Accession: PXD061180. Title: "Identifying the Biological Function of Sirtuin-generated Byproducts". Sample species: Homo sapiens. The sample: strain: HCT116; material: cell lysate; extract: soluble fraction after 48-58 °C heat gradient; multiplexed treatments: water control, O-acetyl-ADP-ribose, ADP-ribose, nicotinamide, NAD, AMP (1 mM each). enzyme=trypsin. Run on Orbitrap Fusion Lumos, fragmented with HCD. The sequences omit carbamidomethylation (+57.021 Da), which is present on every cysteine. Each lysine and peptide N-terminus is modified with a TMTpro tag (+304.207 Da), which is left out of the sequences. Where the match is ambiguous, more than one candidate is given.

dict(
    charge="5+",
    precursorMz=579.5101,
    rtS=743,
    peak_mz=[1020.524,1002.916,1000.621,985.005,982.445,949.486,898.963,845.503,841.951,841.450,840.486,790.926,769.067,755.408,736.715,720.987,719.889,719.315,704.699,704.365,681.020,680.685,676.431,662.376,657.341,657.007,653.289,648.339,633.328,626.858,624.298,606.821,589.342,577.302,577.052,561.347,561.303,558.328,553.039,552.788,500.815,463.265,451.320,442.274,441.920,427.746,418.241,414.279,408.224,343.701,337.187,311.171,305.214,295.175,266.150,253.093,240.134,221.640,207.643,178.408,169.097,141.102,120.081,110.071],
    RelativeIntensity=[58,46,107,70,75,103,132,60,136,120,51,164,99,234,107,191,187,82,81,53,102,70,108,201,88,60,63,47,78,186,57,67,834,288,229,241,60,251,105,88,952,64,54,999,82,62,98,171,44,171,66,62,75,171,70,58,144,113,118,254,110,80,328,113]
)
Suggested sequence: HFPPAAATDTAADAHDPARPGAK (prob. 0.99)
Calculated mass: 2892.5128 Da
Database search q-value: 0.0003
Order not fixed by the main ion series: P17-R19, P20-A22
Annotated peaks:
m/z 442.274: b1
m/z 500.815: y7²⁺
m/z 589.342: b2
m/z 120.081: F immonium
m/z 558.328: y8²⁺
m/z 561.347: a2
m/z 755.408: y12²⁺
m/z 662.376: y10²⁺
m/z 719.889: y11²⁺
m/z 626.858: y9²⁺
m/z 295.175: b2²⁺
m/z 414.279: a1
m/z 343.701: b3²⁺
m/z 790.926: y13²⁺
m/z 240.134: internal PAA
m/z 841.951: y14²⁺+i
m/z 898.963: y15²⁺
m/z 841.450: y14²⁺
m/z 110.071: H immonium
m/z 221.640: b1²⁺
m/z 169.097: internal PA
m/z 676.431: y4
m/z 1000.621: y7
m/z 736.715: y20³⁺
m/z 949.486: y16²⁺
m/z 681.020: y18³⁺+i
m/z 769.067: y21³⁺
m/z 418.241: y9³⁺
m/z 657.341: b10²⁺
m/z 441.920: y10³⁺
m/z 704.699: y19³⁺+i
m/z 141.102: internal PA-CO
m/z 633.328: y16³⁺
m/z 305.214: intact tag
m/z 985.005: y17²⁺
m/z 266.150: internal PPA
m/z 680.685: y18³⁺
m/z 606.821: b9²⁺
m/z 337.187: internal PPAA
m/z 463.265: b6²⁺
m/z 427.746: b5²⁺
m/z 311.171: internal PAAA
m/z 657.007: y17³⁺
m/z 561.303: y14³⁺
m/z 253.093: internal HD
m/z 1020.524: y18²⁺
m/z 451.320: y1
m/z 704.365: y19³⁺
m/z 648.339: b10-H2O²⁺
m/z 408.224: internal PPAAA